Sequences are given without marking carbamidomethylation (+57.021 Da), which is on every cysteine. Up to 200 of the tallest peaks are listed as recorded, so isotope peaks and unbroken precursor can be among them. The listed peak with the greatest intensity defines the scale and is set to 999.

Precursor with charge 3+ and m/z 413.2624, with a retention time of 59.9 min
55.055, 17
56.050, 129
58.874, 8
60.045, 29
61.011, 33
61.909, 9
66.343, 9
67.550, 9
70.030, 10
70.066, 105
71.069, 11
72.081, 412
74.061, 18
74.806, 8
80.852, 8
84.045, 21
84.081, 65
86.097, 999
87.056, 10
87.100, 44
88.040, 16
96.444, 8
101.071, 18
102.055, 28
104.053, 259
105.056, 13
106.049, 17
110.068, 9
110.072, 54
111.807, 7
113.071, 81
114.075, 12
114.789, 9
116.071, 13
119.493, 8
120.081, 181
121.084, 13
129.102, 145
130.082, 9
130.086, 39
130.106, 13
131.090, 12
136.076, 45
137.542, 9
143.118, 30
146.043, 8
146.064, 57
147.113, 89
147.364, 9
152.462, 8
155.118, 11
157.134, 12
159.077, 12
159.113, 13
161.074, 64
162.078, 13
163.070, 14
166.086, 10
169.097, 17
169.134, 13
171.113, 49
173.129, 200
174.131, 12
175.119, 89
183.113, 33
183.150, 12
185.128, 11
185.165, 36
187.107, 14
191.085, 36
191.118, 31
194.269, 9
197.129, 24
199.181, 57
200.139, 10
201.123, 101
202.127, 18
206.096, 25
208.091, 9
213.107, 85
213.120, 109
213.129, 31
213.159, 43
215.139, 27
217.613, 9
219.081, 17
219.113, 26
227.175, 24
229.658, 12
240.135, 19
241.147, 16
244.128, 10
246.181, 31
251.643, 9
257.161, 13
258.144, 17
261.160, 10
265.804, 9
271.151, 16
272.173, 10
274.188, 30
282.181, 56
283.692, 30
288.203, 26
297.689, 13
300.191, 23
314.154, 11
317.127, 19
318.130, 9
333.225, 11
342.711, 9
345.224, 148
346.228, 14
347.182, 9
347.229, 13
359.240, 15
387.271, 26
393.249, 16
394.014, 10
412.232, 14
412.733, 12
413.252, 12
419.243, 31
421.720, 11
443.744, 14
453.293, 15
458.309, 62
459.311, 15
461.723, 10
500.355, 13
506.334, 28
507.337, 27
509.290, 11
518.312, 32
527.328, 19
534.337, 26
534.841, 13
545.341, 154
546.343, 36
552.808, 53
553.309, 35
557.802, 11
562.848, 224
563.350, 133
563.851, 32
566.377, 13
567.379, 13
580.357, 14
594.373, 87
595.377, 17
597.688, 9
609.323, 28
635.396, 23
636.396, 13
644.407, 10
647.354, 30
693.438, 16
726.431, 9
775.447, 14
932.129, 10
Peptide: LGGRPIVSLAVR
Match probability: 0.99
Molecular formula: C55H100N18O14; Theoretical neutral mass: 1236.7666 Da; Mass error: -1.0 ppm; Share of listed intensity explained: 54%; Cleavages seen: 9 of 11; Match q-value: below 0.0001; From protein: NET1-associated nuclear protein 1 (U3 small nucleolar RNA-associated protein 17) (CNAG_03645, J9VN70); Stretches of unproven order: G3-P5
Annotation:
y1: 175.119
y2: 274.188
y3: 345.224
y4: 458.309
y4²⁺: 229.658
y5: 545.341
y6: 644.407
y10²⁺: 534.337
y11²⁺: 562.848
b2: 171.113
b5²⁺: 241.147
b6: 594.373
b6²⁺: 297.689
b7: 693.438
y2-NH3: 257.161
y5-H2O: 527.328
a2: 143.118
a3: 200.139
a6: 566.377
int. LA-CO: 157.134
int. VS-CO: 159.113
int. VS-H2O: 169.097
int. SL-CO: 173.129
int. SL-H2O: 183.113
int. LA: 185.128
int. IV-CO: 185.165
int. VS: 187.107
int. SL: 201.123
int. IV: 213.159
int. GGR: 271.151
int. IVS-H2O: 282.181
int. IVS: 300.191
S immonium: 60.045
P immonium: 70.066
V immonium: 72.081
L/I immonium: 86.097
P immonium 13C: 71.069
L/I immonium 13C: 87.100
int. SL-CO 13C: 174.131
int. SL 13C: 202.127
y3 13C: 346.228
y4 13C: 459.311
y10²⁺ 13C: 534.841
y5 13C: 546.343
y11²⁺ 13C: 563.350
y11²⁺ 13C2: 563.851
b6 13C: 595.377

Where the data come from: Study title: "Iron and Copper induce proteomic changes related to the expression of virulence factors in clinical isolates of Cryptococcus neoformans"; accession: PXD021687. This one is from Cryptococcus neoformans VNI. The digestion used trypsin. The instrument used was Q Exactive HF.